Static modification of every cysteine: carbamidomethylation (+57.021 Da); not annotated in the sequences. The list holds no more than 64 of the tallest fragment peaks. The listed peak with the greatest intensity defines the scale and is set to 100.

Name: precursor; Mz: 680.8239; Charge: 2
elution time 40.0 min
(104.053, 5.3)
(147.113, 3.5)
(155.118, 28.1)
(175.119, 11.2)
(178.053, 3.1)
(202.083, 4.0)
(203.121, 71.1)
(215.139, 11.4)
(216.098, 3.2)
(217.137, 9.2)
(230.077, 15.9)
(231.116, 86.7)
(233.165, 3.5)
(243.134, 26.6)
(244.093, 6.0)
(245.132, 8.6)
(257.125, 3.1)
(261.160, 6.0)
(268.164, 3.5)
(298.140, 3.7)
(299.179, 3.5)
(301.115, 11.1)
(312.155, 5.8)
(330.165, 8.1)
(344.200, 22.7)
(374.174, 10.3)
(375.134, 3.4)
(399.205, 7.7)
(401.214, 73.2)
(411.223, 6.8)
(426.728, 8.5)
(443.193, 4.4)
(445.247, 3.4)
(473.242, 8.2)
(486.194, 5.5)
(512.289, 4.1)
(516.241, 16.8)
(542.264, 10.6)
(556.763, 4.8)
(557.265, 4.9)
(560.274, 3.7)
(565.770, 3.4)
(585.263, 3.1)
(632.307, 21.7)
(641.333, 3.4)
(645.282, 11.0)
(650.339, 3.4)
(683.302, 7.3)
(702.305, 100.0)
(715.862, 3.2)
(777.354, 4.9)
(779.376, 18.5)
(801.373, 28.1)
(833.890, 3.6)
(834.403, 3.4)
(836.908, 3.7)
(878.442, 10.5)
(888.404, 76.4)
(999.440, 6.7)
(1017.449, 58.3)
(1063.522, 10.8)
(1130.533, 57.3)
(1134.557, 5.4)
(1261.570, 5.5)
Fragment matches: [(104.053, "immonium M"), (175.119, "y1"), (203.121, "a2"), (215.139, "internal-LE-28"), (217.137, "internal-ML-28"), (231.116, "b2"), (243.134, "internal-LE"), (245.132, "internal-ML"), (312.155, "internal-LES-18"), (330.165, "internal-LES"), (344.200, "b3"), (374.174, "internal-MLE"), (401.214, "y3"), (445.247, "a4"), (473.242, "b4"), (516.241, "y4"), (542.264, "b5-18"), (556.763, "y10-18^2+"), (557.265, "y10-18^2+ iso1"), (560.274, "b5"), (565.770, "y10^2+"), (641.333, "b6-18"), (645.282, "y5"), (702.305, "y6"), (801.373, "y7"), (888.404, "y8"), (999.440, "y9-18"), (1017.449, "y9"), (1130.533, "y10"), (1261.570, "y11")]
Rank 1: VMLESVGEDPER 99%
PTMs: none
Explained intensity: 76%
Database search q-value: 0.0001

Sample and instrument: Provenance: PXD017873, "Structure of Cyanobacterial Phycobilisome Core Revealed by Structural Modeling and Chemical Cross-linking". The sample derives from Synechocystis sp. PCC 6803 substr. GT-S. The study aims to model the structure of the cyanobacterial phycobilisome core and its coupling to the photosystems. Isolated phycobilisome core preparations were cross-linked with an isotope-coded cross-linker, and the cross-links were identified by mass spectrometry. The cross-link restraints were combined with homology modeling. Experimental condition: treatment: BS3 chemical cross-linking. Digestion protease: trypsin. The measurements were made on Q Exactive HF.